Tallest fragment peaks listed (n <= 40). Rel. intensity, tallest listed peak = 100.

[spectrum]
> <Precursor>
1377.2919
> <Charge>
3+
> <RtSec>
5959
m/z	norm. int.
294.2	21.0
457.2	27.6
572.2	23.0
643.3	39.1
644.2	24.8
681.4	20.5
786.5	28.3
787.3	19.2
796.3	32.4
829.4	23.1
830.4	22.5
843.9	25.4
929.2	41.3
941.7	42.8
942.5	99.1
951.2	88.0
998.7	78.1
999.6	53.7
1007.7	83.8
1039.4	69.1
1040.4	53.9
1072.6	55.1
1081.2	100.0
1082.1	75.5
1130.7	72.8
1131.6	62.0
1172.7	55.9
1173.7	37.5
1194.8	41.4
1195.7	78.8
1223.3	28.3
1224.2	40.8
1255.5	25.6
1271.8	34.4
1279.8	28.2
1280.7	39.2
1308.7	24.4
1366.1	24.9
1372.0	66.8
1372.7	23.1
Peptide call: DQGSRHDSEQDNSDN[+0.9840]NTIFVQGLGENVTIESVADYFK
Confidence: 40%
Alternative assignments: DQGSRHDSEQDN[+0.9840]SDNNTIFVQGLGENVTIESVADYFK, probability 25%; DQGSRHDSEQDNSDNNTIFVQGLGENVTIESVADYFK at M+1, probability 15%; DQGSRHDSEQ[+0.9840]DNSDNNTIFVQGLGENVTIESVADYFK, probability 10%
Measured neutral mass: 4128.854 Da
Peak labels, assuming the first: 294.2 [y2], 457.2 [y3], 572.2 [y4], 643.3 [y5], 681.4 [b6], 786.5 [b14++ or y14++], 796.3 [b7], 829.4 [y7], 843.9 [b15++], 1007.7 [b18++], 1072.6 [b19-H2O++], 1172.7 [y10], 1173.7 [y10 iso1], 1194.8 [b21++], 1255.5 [b11], 1271.8 [y11], 1308.7 [b24++]

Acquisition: The material is from Mus musculus. The protease here was trypsin. Spectra were acquired by HCD fragmentation; the instrument was Orbitrap Fusion. Fragments were measured at unit resolution, so match them within 0.5 m/z.